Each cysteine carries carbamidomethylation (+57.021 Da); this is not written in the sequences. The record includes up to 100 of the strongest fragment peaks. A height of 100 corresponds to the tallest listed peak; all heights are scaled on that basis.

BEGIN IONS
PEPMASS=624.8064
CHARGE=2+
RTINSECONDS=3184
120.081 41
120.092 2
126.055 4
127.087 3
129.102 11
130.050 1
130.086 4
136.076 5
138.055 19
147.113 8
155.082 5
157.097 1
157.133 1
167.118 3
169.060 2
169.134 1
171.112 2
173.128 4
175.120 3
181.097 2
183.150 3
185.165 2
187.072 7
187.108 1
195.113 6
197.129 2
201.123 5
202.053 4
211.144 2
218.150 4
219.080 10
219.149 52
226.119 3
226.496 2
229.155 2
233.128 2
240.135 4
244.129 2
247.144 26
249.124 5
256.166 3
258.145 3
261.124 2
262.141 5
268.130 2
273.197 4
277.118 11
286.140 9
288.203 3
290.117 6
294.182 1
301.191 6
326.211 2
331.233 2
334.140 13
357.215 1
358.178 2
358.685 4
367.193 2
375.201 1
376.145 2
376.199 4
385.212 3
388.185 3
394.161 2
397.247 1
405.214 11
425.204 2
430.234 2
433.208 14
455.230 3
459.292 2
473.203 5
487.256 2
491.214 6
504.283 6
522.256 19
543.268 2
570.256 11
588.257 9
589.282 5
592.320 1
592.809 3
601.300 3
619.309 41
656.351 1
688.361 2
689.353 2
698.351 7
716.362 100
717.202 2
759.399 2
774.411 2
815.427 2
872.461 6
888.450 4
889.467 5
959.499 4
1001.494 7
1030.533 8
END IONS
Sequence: AM(+15.99)AANWEQLAK
Estimated confidence: 0.90
Modifications: oxidation on M2
Calculated monoisotopic mass: 1247.5969 Da
Intensity explained: 13%
Backbone bonds with an ion: 9 of 10
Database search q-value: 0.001
Source protein: Thioredoxin domain-containing protein (SEUCBS140593_005585, A0ABP0BXR9)
Protein positions: 363-373
Neutral mass: 1247.598 Da
Stretches of unproven order: W6-E7
Explained peaks:
129.102 y1-H2O
130.086 y1-NH3
147.113 y1
155.082 b2-CH4SO
201.123 y2-NH3
218.150 y2
219.080 b2
226.119 b3-CH4SO
290.117 b3
331.233 y3
459.292 y4
589.282 y10++
592.809 prec-CH4SO++
774.411 y6
888.450 y7
959.499 y8
1030.533 y9
Probably co-isolated: VFEGVPPPYDK (2+, m/z 624.32): b2 247.144, y2 262.141, y3 425.204, b4 433.208, y4 522.256, y5 619.309, y6 716.362, y7 815.427, y9 1001.494

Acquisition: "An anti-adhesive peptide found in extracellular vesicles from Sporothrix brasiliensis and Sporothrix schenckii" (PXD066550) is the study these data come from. Derived from Sporothrix sp. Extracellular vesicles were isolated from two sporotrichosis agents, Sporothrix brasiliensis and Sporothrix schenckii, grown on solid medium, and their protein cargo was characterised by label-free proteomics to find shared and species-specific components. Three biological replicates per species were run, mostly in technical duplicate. EVs lyophilized, bead-lysed in 8 M urea, reduced (DTT), alkylated (iodoacetamide), trypsin-digested, stage-tip desalted; nanoLC C18 90-min gradient on Orbitrap Exploris 480, DDA with HCD. Peptides were generated by digestion with trypsin. Note that the data were acquired on Orbitrap Exploris 480 with HCD fragmentation.